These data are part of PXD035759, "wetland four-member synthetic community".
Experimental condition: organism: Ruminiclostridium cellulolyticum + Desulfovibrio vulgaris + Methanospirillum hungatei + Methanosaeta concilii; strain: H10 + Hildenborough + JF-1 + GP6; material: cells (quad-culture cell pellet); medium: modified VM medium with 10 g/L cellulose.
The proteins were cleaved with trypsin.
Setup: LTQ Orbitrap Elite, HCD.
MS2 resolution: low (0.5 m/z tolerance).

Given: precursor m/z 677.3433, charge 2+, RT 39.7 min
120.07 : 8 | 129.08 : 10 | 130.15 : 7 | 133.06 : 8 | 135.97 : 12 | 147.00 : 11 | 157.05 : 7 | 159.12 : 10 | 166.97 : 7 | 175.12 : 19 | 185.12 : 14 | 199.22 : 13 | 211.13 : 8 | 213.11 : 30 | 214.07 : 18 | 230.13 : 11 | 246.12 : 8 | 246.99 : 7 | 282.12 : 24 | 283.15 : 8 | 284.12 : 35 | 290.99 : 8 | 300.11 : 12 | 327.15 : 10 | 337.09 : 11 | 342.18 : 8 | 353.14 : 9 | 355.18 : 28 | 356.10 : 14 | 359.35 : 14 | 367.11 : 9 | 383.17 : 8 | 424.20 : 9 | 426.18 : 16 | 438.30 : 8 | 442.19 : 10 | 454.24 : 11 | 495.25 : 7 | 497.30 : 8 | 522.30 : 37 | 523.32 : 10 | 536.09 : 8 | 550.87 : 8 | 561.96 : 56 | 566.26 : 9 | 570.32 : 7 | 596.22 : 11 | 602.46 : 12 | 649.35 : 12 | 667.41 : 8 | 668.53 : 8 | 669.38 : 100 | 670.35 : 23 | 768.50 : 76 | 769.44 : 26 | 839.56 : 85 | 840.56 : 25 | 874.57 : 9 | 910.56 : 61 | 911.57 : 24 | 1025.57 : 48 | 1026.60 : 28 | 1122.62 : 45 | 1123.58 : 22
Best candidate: GSSPDAAVFYLAR
Reliability: 0.99
Chemical formula: C61H92N16O19 | Calculated monoisotopic mass: 1352.6725 Da | Precursor mass error: -0.3 ppm | Bonds covered: 10 of 12 | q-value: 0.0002 | Taxon: Ruminiclostridium cellulolyticum | Neutral mass: 1352.672 Da
Peak annotations: y5 = 669.38; y7 = 839.56; y6 = 768.50; y8 = 910.56; y10^2 = 561.96; y9 = 1025.57; y10 = 1122.62; y4 = 522.30; y9 iso1 = 1026.60; y6 iso1 = 769.44; y7 iso1 = 840.56; y8 iso1 = 911.57; y5 iso1 = 670.35; y10 iso1 = 1123.58; y1 = 175.12; b5-18 = 426.18; y3 = 359.35; imm Y = 135.97; y4 iso1 = 523.32; prec-18^2 = 668.53; imm F = 120.07; b6-18 = 497.30; y2 = 246.12; y3-17 = 342.18; b8-18 = 667.41; y1-18 = 157.05